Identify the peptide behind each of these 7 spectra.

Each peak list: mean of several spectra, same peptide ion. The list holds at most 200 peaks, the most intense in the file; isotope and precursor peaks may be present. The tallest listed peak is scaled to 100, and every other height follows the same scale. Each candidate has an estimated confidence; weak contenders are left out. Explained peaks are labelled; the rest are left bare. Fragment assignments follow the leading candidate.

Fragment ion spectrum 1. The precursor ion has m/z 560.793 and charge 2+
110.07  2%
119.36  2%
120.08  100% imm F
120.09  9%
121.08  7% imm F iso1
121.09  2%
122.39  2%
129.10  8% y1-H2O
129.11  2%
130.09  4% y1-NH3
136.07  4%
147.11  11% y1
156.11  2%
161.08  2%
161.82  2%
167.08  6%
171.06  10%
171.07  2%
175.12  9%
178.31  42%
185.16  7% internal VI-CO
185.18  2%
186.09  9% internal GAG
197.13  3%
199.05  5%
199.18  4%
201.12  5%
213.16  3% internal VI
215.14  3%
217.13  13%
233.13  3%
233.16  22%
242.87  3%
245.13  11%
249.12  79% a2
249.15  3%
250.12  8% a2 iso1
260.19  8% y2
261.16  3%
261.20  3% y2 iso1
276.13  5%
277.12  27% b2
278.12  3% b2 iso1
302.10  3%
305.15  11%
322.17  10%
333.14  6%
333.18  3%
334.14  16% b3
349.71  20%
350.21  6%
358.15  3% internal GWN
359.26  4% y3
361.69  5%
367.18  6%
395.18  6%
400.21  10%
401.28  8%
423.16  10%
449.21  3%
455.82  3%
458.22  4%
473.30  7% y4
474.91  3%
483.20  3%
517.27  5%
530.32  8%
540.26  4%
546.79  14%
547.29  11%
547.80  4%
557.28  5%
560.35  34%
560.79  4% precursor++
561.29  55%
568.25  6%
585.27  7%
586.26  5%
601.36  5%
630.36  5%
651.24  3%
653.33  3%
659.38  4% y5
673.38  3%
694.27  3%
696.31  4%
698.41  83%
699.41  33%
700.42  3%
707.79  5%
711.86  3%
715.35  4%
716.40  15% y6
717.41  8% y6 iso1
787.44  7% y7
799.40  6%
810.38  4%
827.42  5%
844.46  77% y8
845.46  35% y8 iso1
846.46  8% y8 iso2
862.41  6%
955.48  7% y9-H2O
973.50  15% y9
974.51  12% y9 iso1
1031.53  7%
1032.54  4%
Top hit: FEGAGWNVIK, probability 99%

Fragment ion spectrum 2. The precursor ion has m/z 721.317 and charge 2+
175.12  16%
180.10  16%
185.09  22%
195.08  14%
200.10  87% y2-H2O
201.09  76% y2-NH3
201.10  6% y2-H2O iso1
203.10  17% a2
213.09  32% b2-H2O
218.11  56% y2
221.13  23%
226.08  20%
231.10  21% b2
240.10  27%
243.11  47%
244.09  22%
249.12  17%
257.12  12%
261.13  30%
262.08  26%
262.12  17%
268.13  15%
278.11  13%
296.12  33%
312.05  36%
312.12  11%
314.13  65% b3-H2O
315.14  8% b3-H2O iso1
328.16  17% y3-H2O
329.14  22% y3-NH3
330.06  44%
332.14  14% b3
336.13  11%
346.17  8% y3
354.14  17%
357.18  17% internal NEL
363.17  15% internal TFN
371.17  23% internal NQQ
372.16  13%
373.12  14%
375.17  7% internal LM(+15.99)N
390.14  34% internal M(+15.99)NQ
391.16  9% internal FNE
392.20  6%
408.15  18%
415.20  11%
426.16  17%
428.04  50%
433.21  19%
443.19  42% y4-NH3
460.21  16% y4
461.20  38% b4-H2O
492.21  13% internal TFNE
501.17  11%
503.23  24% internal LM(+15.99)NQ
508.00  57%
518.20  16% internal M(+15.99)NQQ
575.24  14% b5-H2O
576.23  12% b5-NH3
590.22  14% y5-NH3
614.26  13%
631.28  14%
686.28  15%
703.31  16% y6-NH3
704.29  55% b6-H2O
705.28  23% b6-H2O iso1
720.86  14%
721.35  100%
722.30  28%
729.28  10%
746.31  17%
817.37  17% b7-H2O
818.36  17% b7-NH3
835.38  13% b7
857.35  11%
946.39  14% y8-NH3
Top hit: ETTFNELM(+15.99)NQQA, probability 99%

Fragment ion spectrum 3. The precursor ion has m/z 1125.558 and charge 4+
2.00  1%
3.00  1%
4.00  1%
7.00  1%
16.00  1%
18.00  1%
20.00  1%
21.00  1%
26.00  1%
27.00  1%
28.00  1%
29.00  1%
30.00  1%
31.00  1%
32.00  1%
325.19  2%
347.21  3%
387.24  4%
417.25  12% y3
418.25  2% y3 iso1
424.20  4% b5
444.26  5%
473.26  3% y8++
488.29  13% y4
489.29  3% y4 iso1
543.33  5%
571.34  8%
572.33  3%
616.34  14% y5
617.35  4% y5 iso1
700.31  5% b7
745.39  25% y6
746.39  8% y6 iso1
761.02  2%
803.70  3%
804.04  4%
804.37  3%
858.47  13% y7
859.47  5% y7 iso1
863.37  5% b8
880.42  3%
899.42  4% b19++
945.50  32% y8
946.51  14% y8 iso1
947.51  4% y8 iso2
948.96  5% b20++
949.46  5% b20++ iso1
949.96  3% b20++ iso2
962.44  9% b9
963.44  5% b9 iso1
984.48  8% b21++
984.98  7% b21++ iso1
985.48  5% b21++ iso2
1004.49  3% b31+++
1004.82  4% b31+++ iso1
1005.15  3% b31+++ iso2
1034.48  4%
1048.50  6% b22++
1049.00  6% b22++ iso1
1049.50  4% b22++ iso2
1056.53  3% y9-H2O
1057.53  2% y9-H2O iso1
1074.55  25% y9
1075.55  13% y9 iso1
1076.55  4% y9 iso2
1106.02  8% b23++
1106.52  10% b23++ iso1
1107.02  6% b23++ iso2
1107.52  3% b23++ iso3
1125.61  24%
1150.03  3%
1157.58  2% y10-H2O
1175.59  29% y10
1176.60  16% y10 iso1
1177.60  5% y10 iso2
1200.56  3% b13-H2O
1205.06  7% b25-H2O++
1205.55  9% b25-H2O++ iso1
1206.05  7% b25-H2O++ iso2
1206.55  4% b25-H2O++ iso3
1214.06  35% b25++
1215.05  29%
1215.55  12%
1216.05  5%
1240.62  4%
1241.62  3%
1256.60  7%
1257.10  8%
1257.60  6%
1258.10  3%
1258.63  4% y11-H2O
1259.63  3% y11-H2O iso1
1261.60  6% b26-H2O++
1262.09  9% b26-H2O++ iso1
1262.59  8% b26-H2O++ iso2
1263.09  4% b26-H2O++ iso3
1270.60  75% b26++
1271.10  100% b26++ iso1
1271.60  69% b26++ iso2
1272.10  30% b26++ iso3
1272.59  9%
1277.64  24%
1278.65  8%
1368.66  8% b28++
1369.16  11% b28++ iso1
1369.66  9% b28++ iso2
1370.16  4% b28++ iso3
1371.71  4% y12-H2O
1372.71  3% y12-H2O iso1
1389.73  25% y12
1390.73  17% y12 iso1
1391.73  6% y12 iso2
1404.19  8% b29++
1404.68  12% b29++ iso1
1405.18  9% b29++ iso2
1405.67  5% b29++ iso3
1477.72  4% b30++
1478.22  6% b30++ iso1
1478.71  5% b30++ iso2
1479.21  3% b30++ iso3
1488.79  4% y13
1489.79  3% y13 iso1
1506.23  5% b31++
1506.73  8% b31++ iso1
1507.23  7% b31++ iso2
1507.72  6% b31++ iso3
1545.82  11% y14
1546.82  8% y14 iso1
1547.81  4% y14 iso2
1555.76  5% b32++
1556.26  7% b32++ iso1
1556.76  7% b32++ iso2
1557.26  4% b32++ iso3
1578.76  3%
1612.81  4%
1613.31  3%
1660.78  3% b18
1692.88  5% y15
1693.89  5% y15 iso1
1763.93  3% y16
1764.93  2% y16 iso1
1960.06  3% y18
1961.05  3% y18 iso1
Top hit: GGTAHFEYVAGGASNGLAHVAQDSEIPVAFGVLTTESIEQAIER, probability 99%

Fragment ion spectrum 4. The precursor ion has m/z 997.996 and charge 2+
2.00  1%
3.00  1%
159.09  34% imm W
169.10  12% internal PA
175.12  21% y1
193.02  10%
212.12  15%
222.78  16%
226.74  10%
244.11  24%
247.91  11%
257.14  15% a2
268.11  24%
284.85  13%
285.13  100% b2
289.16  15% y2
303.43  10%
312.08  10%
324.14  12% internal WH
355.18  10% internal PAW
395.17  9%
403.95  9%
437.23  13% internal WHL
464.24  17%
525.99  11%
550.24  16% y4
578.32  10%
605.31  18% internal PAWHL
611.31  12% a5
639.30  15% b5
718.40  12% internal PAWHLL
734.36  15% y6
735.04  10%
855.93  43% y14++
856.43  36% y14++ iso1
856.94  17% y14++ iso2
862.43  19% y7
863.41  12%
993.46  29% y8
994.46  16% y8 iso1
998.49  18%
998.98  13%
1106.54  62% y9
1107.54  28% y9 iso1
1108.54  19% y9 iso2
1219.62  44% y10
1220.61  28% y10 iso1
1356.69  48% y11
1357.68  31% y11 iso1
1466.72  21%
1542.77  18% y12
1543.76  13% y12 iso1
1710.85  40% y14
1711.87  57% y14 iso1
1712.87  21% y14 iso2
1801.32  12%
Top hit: FHPAWHLLMQALC(+57.02)TNR, probability 99%

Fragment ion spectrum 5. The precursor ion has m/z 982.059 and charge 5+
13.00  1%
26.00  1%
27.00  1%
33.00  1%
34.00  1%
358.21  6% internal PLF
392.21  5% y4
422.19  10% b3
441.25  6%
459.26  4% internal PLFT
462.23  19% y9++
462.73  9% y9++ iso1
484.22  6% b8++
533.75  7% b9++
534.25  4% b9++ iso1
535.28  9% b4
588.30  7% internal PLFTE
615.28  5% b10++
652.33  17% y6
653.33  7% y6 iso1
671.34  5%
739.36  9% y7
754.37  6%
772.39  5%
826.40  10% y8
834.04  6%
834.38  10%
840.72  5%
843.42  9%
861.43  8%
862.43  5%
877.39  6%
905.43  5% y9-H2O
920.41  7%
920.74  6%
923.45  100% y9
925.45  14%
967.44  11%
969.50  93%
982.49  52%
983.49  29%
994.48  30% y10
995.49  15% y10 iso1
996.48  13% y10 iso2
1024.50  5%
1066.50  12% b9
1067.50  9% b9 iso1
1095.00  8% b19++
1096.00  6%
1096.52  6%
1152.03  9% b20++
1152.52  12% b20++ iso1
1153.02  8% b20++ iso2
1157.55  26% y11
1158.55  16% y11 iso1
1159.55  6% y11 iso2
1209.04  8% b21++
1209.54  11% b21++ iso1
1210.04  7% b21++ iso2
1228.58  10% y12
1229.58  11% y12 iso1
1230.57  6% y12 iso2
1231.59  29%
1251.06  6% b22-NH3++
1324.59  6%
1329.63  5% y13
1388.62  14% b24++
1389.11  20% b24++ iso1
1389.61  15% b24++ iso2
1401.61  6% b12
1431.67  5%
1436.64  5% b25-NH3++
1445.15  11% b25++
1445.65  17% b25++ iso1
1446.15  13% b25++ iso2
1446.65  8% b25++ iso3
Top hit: FHHISTDEVYGDLPHPDEVNNTEELPLFTETTAYAPSSPYSASK, probability 90%

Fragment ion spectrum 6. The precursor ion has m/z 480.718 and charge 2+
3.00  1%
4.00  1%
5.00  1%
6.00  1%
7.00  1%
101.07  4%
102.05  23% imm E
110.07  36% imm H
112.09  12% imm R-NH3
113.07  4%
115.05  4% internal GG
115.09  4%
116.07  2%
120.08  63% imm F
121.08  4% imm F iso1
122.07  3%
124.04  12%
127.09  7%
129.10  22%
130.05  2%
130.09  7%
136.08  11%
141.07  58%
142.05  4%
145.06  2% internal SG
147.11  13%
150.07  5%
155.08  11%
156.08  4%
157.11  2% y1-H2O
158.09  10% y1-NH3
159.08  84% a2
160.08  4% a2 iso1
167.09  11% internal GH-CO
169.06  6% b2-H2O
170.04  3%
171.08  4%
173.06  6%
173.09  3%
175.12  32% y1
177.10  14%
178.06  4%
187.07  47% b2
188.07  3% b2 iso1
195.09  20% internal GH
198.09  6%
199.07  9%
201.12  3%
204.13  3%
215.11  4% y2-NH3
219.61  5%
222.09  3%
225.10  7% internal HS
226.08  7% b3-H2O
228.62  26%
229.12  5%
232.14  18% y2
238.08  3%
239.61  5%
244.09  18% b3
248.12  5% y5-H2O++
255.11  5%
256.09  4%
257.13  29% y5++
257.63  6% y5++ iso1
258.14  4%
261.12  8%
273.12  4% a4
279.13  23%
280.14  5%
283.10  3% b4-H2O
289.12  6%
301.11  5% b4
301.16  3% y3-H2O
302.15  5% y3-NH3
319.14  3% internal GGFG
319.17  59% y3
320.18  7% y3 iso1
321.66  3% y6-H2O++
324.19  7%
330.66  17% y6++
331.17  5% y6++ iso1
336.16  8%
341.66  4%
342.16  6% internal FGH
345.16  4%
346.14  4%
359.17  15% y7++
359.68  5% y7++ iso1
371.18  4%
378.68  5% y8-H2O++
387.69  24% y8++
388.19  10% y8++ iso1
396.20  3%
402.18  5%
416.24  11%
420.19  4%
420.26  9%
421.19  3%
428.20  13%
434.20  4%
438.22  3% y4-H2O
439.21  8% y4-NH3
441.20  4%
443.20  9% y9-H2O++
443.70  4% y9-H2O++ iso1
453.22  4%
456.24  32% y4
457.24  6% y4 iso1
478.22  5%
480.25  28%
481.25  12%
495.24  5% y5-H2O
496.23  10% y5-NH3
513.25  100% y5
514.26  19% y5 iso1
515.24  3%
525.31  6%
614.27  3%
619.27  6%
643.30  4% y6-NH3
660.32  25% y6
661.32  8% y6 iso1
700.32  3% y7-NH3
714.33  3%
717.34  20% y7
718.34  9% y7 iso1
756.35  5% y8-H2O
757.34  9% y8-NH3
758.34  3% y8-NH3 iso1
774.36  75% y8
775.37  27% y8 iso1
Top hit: GEGGFGHSGR, probability 99%

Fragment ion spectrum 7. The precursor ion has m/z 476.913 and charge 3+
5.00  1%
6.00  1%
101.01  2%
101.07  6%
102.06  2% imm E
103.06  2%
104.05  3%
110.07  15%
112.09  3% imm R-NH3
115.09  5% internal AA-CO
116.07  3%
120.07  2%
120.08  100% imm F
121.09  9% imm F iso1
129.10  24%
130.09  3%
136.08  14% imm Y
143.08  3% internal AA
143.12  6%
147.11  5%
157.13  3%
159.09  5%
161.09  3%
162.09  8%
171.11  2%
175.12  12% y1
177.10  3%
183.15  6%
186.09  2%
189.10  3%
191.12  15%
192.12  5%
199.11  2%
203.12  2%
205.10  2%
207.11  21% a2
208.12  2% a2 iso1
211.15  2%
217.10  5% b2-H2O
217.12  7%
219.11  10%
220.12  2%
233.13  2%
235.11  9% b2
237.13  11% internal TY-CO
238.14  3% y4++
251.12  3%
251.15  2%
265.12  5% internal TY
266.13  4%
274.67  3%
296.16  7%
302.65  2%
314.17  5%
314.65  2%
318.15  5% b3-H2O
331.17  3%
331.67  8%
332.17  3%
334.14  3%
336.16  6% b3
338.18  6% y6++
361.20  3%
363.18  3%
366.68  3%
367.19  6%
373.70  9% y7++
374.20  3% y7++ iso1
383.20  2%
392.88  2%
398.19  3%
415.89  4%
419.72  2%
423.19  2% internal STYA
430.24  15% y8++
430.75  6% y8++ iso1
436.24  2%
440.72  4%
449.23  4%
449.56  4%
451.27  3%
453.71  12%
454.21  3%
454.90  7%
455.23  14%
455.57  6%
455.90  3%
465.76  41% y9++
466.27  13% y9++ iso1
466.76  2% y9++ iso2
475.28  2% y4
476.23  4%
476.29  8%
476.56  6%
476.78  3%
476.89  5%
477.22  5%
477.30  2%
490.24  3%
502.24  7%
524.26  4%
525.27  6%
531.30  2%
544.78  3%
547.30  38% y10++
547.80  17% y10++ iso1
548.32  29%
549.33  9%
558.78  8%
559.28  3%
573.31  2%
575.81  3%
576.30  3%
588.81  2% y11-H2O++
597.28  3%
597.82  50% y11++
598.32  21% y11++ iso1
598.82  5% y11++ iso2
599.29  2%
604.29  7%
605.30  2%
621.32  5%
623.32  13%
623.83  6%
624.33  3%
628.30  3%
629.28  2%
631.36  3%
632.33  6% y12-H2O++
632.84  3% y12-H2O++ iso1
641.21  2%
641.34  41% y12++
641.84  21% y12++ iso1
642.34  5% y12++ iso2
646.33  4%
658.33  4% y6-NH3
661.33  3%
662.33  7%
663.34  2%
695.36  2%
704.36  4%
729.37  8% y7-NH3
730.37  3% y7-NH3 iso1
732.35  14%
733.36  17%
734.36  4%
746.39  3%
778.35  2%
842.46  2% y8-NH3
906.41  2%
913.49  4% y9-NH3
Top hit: FSTYAIAAERGSR, probability 99%

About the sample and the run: Organism of origin: Escherichia coli. Ion dissociation was performed by HCD.